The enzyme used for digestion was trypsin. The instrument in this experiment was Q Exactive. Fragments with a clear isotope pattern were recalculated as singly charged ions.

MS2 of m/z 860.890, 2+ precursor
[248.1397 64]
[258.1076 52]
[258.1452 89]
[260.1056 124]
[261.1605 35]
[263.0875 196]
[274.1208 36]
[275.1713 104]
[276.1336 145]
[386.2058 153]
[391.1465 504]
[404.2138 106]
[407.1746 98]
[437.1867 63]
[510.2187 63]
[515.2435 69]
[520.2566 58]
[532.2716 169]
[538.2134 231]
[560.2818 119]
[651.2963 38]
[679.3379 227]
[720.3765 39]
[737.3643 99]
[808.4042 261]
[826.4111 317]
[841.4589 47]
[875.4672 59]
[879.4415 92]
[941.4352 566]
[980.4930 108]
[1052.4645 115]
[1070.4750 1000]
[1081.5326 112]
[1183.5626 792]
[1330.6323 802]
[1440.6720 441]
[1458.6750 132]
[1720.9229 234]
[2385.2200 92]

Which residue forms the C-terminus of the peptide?
K (lysine).

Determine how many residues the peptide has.
Residue count: 13.

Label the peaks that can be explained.
275.17 is y2 +QK; 404.21 is y3 +E; 532.27 is y4 +Q; 679.34 is y5 +F; 826.41 is y6 +F; 941.44 is y7 +D; 1070.48 is y8 +E; 1183.56 is y9 +L; 1330.63 is y10 +F; 1458.68 is y11 +Q; 263.09 is b2 +MM; 391.15 is b3 +Q; 538.21 is b4 +F; 651.30 is b5 +L; 258.15 is y2-NH3; 386.21 is y3-H2O; 515.24 is y4-NH3; 808.40 is y6-H2O; 1052.46 is y8-H2O; 1440.67 is y11-H2O; 510.22 is a4; 248.14 is internal QF-CO; 258.11 is internal QE; 260.11 is internal MQ; 261.16 is internal FL; 276.13 is internal QF; 407.17 is internal MQF; 520.26 is internal MQFL

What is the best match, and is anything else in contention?
MMQFLEDFFQEQK - 99%

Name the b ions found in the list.
b2, b3, b4 and b5.

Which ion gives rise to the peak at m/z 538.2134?
You are looking at b4 at m/z 538.2134, which corresponds to the first 4 residues (MMQF), charge 1+.